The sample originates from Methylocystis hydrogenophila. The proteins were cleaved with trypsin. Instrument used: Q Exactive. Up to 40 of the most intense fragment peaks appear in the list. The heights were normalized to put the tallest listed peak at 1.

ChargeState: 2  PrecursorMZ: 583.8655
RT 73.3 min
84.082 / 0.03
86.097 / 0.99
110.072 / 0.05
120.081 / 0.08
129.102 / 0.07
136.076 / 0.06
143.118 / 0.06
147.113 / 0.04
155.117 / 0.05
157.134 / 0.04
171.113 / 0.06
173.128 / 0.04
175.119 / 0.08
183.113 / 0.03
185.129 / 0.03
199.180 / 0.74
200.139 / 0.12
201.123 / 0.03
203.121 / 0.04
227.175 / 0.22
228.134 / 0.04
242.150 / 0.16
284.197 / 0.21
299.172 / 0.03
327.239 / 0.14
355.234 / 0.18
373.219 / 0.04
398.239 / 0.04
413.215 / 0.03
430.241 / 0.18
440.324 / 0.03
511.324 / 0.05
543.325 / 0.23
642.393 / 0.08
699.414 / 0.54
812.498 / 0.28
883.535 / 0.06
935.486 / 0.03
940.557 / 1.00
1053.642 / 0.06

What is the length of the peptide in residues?
12 amino acid residues.

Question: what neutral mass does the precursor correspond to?
That works out to 1165.716 Da: (m/z − 1.00728) × 2.

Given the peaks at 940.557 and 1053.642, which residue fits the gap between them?
It works out to 113.085, which fits leucine or isoleucine (L/I) (residue mass 113.084).

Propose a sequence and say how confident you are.
IIGALGVIGPTR (confidence 0.99)

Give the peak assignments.
imm(L/I) = 86.097; int. IG-CO = 143.118; int. AL-CO = 157.134; int. IG = 171.113; y1 = 175.119; int. AL = 185.129; a2 = 199.180; b2 = 227.175; int. IGA = 242.150; b3 = 284.197; int. GALG = 299.172; a4 = 327.239; b4 = 355.234; y3 = 373.219; y8-NH3 2+ = 398.239; y4-NH3 = 413.215; y4 = 430.241; y5 = 543.325; y6 = 642.393; y7 = 699.414; y8 = 812.498; y9 = 883.535; y10 = 940.557; y11 = 1053.642

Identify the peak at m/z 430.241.
m/z 430.241, ion y4, the last 4 residues (GPTR), charge 1+.

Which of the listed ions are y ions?
y1, y3, y4, y5, y6, y7, y8, y9, y10 and y11.

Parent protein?
Heat-inducible transcription repressor HrcA (hrcA, A0A9W6GSN8, Methylocystis echinoides), residues 324 to 335 (not unique: other genes encoding it, 1).